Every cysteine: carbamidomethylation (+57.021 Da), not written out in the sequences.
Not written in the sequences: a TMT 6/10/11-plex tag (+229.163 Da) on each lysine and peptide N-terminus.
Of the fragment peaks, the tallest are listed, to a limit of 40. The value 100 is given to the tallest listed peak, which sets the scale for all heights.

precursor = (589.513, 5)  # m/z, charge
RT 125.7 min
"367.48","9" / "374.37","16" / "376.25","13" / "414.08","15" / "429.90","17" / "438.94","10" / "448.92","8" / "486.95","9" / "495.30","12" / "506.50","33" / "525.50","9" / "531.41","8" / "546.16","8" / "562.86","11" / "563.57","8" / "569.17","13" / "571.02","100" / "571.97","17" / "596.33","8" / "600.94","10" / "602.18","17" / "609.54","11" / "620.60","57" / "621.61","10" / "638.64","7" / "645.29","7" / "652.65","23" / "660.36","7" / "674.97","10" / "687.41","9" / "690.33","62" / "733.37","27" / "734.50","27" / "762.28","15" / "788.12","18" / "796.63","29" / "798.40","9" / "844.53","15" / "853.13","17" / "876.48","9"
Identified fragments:
376.25 → y1+ +K
367.48 → y2++ +K
448.92 → y3++ +Y
506.50 → y4++ +D
571.02 → y5++ +E
620.60 → y6++ +V
734.50 → y8++ +DL
798.40 → y9++ +Q
690.33 → y13+++
762.28 → y15+++ +SE
546.16 → b3+ +TSQ
660.36 → b4+ +N
876.48 → b6+ +SE
609.54 → b9++ +LNN
674.97 → b10++ +M
796.63 → b12++ +QD
853.13 → b13++ +L
733.37 → y2+ or y14+++
Proposed peptides:
- TSQNSELNNMQDLVEDYKK (prob. 99%)
Modified residues: only the fixed ones
Chemical formula: C117[13C]12H210N29[15N]3O43S
Monoisotopic mass: 2942.5264 Da
Matched intensity: 63%
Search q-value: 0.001
From protein: Keratin, type II cytoskeletal 2 epidermal (KRT2, P35908)
Taxon: Homo sapiens
Order not fixed by the main ion series: T1-Q3, S5-E6, L7-N9

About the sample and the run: Sample organism: Homo sapiens. Proteolysis: trypsin. Instrument and fragmentation method: Orbitrap Fusion, CID. Fragment m/z values are accurate only to about 0.5.